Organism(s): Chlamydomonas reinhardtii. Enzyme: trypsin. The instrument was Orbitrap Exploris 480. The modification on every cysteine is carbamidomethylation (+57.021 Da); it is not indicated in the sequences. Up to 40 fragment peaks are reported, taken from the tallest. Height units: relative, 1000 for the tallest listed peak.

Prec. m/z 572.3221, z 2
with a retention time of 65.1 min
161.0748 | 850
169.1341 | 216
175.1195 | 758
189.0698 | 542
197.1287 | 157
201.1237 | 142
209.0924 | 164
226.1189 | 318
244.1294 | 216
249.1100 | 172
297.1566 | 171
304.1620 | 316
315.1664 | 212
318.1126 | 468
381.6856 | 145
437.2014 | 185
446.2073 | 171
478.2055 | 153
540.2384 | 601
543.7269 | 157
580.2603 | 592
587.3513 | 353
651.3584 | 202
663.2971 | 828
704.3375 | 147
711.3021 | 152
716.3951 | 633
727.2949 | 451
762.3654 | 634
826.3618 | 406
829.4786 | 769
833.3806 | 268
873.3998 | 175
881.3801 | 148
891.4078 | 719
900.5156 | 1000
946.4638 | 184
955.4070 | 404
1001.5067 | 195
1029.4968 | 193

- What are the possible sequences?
    DKALEALLDR [0.99]

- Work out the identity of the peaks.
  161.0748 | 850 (?)
169.1341 | 216 (?)
175.1195 | 758 (y1)
189.0698 | 542 (?)
197.1287 | 157 (?)
201.1237 | 142 (?)
209.0924 | 164 (?)
226.1189 | 318 (b2-H2O)
244.1294 | 216 (b2)
249.1100 | 172 (?)
297.1566 | 171 (b3-H2O)
304.1620 | 316 (?)
315.1664 | 212 (b3)
318.1126 | 468 (?)
381.6856 | 145 (?)
437.2014 | 185 (?)
446.2073 | 171 (?)
478.2055 | 153 (?)
540.2384 | 601 (?)
543.7269 | 157 (?)
580.2603 | 592 (?)
587.3513 | 353 (y5)
651.3584 | 202 (?)
663.2971 | 828 (?)
704.3375 | 147 (?)
711.3021 | 152 (?)
716.3951 | 633 (y6)
727.2949 | 451 (?)
762.3654 | 634 (?)
826.3618 | 406 (?)
829.4786 | 769 (y7)
833.3806 | 268 (?)
873.3998 | 175 (?)
881.3801 | 148 (?)
891.4078 | 719 (?)
900.5156 | 1000 (y8)
946.4638 | 184 (?)
955.4070 | 404 (?)
1001.5067 | 195 (?)
1029.4968 | 193 (?)

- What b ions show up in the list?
  b2 and b3.

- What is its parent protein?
  Uncharacterized protein (CHLRE_16g657350v5, A8J8I4), residues 364 to 373.